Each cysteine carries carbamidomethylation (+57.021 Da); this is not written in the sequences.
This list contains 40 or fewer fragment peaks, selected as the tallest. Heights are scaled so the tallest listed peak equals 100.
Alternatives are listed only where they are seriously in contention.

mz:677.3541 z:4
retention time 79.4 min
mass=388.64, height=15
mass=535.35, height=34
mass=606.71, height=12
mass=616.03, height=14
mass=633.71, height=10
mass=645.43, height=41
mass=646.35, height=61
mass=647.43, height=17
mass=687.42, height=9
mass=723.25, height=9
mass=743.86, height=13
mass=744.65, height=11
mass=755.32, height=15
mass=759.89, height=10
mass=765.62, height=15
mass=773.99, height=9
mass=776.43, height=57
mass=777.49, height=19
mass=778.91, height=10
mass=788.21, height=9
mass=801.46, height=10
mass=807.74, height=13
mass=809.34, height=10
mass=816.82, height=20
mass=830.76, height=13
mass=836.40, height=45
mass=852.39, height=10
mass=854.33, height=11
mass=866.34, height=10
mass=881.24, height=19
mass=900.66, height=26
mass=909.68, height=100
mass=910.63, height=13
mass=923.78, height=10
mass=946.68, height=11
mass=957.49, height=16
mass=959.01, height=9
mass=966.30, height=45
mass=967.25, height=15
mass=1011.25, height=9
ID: VTMILQSPSFREELEGLIQEQMK, probability 0.99
Modifications: none
Mass error: +3.9 ppm
Share of listed intensity explained: 66%
Backbone bonds with an ion: 9 of 22
Assigned peaks: 909.68 b16++, 646.35 y5-NH3+, 776.43 y6+, 836.40 y21+++, 966.30 b17++, 645.43 y16+++ or y5-H2O+, 535.35 y4+, 900.66 b16-H2O++, 816.82 b14++, 881.24 b15++, 777.49 y6+ M+1, 647.43 y5-NH3+ M+1, 957.49 b9+, 946.68 y8+, 759.89 b13++, 1011.25 y17++

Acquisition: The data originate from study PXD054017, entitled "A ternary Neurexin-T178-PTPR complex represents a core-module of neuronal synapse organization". The study covers Mus musculus and Rattus norvegicus. Sample details: material: brain membrane fraction; treatment: affinity purification with anti-NRX1-3; method: Orbitrap Elite, CID top10. The digesting enzyme was trypsin. Dissociation method: CID. Fragments were measured at unit resolution, so match them within 0.5 m/z.